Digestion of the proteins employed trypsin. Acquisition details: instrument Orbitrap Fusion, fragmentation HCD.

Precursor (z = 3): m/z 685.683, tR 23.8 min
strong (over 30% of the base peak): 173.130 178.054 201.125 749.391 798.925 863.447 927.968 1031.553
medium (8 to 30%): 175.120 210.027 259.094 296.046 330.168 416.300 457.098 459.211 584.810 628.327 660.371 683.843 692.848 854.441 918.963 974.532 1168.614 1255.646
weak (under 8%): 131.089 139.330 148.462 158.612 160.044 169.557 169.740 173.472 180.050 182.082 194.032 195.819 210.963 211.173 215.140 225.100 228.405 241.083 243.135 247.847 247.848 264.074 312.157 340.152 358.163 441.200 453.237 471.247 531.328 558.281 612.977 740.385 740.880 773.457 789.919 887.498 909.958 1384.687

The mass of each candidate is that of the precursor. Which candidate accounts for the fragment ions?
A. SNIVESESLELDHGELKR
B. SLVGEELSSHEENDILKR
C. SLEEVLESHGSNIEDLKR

SLEEVLESHGSNIEDLKR, option C. Matched b and y fragment ions: 3 for A, 5 for B and 22 for C.

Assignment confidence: firm, 99%
Matched peaks:
ion	m/z
a2	173.130
y1	175.120
b2	201.125
internal LE-CO	215.140
internal SH	225.100
internal EE-H2O	241.083
internal LE	243.135
internal EE	259.094
b3-H2O	312.157
b3	330.168
internal EEV-H2O	340.152
internal EEV	358.163
y3	416.300
b4-H2O	441.200
b4	459.211
internal LEEV	471.247
y4	531.328
b5	558.281
y10^2	584.810
y11^2	628.327
y5	660.371
y12-H2O^2	683.843
y12^2	692.848
y13-H2O^2	740.385
y13-NH3^2	740.880
y13^2	749.391
y6	773.457
y14-H2O^2	789.919
y14^2	798.925
y15-H2O^2	854.441
y15^2	863.447
y7	887.498
y16-H2O^2	918.963
y16^2	927.968
y8	974.532
y9	1031.553
y10	1168.614
y11	1255.646
y12	1384.687